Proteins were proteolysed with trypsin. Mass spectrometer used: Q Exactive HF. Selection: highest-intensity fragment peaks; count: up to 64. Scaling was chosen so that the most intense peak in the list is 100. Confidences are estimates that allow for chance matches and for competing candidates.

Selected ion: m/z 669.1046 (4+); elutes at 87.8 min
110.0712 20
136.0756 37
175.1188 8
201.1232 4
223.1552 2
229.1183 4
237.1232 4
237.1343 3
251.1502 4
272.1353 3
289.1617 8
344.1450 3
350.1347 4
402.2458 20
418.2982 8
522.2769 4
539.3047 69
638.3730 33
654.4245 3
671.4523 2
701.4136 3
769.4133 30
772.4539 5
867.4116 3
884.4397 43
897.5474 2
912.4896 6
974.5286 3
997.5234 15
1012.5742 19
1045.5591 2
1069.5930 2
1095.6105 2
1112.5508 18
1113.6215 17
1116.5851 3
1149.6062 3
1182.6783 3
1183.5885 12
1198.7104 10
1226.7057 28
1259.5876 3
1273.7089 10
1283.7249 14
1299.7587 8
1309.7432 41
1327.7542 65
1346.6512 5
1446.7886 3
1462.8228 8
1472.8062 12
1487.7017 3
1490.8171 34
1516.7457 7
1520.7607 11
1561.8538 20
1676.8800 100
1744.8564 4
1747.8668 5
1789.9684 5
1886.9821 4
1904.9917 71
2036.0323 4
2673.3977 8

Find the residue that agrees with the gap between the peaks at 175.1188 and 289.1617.
With a residue mass of 114.0429, asparagine (N) matches the gap of 114.0429.

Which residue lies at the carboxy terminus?
Arginine, i.e. R.

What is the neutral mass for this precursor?
2672.389 Da = 4 × (m/z − 1.00728).

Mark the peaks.
immonium H (110.0712) | immonium Y (136.0756) | y1 (175.1188) | internal-DL-CO (201.1232) | internal-HL-CO (223.1552) | internal-DL (229.1183) | internal-VH (237.1343) | internal-HL (251.1502) | y2-NH3 (272.1353) | y2 (289.1617) | internal-DLD (344.1450) | internal-YAD (350.1347) | y3 (402.2458) | b1 (418.2982) | y4-NH3 (522.2769) | y4 (539.3047) | y5 (638.3730) | b3-NH3 (654.4245) | b3 (671.4523) | y6 (769.4133) | y7-NH3 (867.4116) | y7 (884.4397) | b5 (897.5474) | y8 (997.5234) | b6 (1012.5742) | b7-H2O (1095.6105) | y9 (1112.5508) | b7 (1113.6215) | y10 (1183.5885) | a8 (1198.7104) | b8 (1226.7057) | a9 (1299.7587) | b9-H2O (1309.7432) | b9 (1327.7542) | y11 (1346.6512) | a10 (1462.8228) | b10-H2O (1472.8062) | b10 (1490.8171) | b11 (1561.8538) | b12 (1676.8800) | b13 (1789.9684) | b14-H2O (1886.9821) | b14 (1904.9917) | b15 (2036.0323) | precursor (2673.3977)

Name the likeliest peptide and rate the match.
- [+304.2071]-LPRPEDTLTYADLDMVHLNR | 0.99

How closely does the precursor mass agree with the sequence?
m/z calculated: 669.1052. Resulting error: -0.9 ppm.

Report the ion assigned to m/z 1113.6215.
Identity of m/z 1113.6215: b7 - the first 7 residues (LPRPEDT), charge 1+.

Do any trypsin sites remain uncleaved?
The peptide contains none.

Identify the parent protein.
Tyrosine-protein phosphatase non-receptor type substrate 1 (Sirpa, P97710), residues 468 to 487; the same sequence is also encoded elsewhere (other genes: 1).